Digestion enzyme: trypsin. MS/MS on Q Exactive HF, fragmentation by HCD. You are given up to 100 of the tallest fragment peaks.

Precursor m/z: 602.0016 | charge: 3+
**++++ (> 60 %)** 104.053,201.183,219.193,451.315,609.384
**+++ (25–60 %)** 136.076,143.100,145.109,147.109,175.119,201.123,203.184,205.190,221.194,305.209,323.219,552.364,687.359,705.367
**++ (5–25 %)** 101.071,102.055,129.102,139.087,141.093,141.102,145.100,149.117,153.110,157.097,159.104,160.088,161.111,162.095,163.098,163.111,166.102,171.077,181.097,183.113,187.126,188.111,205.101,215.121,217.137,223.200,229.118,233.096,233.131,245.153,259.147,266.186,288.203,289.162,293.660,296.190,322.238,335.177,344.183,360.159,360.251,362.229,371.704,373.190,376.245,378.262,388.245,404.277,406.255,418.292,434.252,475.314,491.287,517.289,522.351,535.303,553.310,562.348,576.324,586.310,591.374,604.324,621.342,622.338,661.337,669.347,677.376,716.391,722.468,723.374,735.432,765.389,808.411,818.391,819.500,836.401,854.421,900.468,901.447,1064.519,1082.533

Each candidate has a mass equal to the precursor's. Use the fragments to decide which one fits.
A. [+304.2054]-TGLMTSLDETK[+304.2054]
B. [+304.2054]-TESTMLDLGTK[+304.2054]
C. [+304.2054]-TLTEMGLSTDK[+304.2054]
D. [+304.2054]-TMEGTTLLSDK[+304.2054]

Answer B: [+304.2054]-TESTMLDLGTK[+304.2054]. Series b and y, matched ions: 3 for A, 10 for B, 3 for C and 3 for D.

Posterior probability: 99%
Fragment assignments:
immonium E 102.055
immonium M 104.053
y3-H2O++ 296.190
tag ion 305.209
int(MLD) 360.159
a1 378.262
b1 406.255
y1 451.315
b2-H2O 517.289
b2 535.303
y2 552.364
y3-H2O 591.374
b3-H2O 604.324
y3 609.384
b3 622.338
b4-H2O 705.367
y4 722.468
b4 723.374
y5-H2O 819.500
b5-H2O 836.401
b5 854.421
b7-H2O 1064.519
b7 1082.533